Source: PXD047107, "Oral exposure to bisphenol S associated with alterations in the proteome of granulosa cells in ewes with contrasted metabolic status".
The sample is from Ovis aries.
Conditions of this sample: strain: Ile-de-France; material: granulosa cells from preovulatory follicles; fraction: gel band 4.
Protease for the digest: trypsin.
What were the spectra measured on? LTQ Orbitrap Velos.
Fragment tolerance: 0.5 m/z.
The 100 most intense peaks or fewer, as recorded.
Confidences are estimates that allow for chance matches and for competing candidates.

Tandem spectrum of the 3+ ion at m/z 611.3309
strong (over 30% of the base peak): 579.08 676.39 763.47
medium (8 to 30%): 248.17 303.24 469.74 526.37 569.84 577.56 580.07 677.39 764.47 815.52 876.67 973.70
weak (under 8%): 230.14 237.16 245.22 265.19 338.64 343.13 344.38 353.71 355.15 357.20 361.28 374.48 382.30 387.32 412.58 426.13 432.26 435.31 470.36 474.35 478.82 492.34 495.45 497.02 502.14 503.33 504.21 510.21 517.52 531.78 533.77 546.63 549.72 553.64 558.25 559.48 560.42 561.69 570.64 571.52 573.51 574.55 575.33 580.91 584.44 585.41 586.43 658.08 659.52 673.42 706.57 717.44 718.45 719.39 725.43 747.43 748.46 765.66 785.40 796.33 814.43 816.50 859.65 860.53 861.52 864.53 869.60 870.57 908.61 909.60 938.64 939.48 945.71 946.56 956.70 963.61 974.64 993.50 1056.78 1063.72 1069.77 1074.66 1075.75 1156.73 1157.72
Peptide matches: {"VRHVITYSLSPFEQR": 0.99}
Formula: C83H130N24O23; Theoretical neutral mass: 1830.9741 Da; Matched intensity: 50%; Protein: Uncharacterized protein (LOC101121420, A0AC11C9E1); Position in protein: 62-76; Protein's organism: Ovis aries; Order not shown by the fragments: V1-V4, I5-T6, P11-F12, Q14-R15
Ion assignments:
676.39 y5
763.47 y6
579.08 b10++
526.37 b9-H2O++ or y13+++
677.39 y5 iso1
469.74 b8-H2O++
569.84 b10-H2O++
764.47 y6 iso1
577.56 a5
876.67 y7
303.24 y2
706.57 b6
963.61 y8
1069.77 b9
492.34 b4
869.60 b7
432.26 y3
1156.73 b10
956.70 b8
870.57 b7 iso1